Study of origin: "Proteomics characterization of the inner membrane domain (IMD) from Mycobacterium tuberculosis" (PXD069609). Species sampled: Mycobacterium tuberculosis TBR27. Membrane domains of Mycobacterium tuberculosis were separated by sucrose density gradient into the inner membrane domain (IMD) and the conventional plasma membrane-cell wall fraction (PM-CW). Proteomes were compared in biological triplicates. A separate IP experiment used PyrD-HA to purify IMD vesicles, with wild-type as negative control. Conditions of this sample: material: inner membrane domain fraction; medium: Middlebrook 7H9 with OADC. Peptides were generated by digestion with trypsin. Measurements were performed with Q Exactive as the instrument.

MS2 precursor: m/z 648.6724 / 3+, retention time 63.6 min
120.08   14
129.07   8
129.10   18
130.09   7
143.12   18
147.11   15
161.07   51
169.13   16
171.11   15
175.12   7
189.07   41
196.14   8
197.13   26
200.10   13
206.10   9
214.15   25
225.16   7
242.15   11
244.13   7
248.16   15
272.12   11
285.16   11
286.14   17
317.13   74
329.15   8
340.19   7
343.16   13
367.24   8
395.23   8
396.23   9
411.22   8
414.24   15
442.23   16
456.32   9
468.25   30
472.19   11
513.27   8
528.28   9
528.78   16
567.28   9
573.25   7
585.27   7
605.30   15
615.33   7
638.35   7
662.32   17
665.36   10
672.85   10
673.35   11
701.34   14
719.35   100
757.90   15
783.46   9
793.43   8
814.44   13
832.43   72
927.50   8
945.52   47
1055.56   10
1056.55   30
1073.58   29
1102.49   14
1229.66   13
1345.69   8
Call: GMQLGLDGVQLLGGHGYTK [50%]; or GMQIGLDGVQLLGGHGYTK [50%]
The I/L forms fit the peaks equally well.
Neutral mass: 1942.995 Da
Annotation for the leading candidate:
120.08   14 ?
129.07   8 ?
129.10   18 y1-H2O
130.09   7 y1-NH3
143.12   18 int LG-CO
147.11   15 y1
161.07   51 a2
169.13   16 ?
171.11   15 int LG
175.12   7 ?
189.07   41 b2
196.14   8 ?
197.13   26 ?
200.10   13 ?
206.10   9 ?
214.15   25 int QL-CO
225.16   7 ?
242.15   11 int QL
244.13   7 ?
248.16   15 y2
272.12   11 int DGV
285.16   11 int GVQ
286.14   17 int GLD
317.13   74 b3
329.15   8 ?
340.19   7 ?
343.16   13 int GLDG
367.24   8 ?
395.23   8 ?
396.23   9 ?
411.22   8 y3
414.24   15 ?
442.23   16 ?
456.32   9 ?
468.25   30 y4
472.19   11 ?
513.27   8 ?
528.28   9 y10-H2O++
528.78   16 y10-NH3++
567.28   9 ?
573.25   7 ?
585.27   7 ?
605.30   15 y5
615.33   7 y12++
638.35   7 ?
662.32   17 y6
665.36   10 ?
672.85   10 y13++
673.35   11 y13++ iso1
701.34   14 y7-H2O
719.35   100 y7
757.90   15 y15++
783.46   9 ?
793.43   8 ?
814.44   13 y16++
832.43   72 y8
927.50   8 y9-H2O
945.52   47 y9
1055.56   10 y10-H2O
1056.55   30 y10-NH3
1073.58   29 y10
1102.49   14 ?
1229.66   13 y12
1345.69   8 ?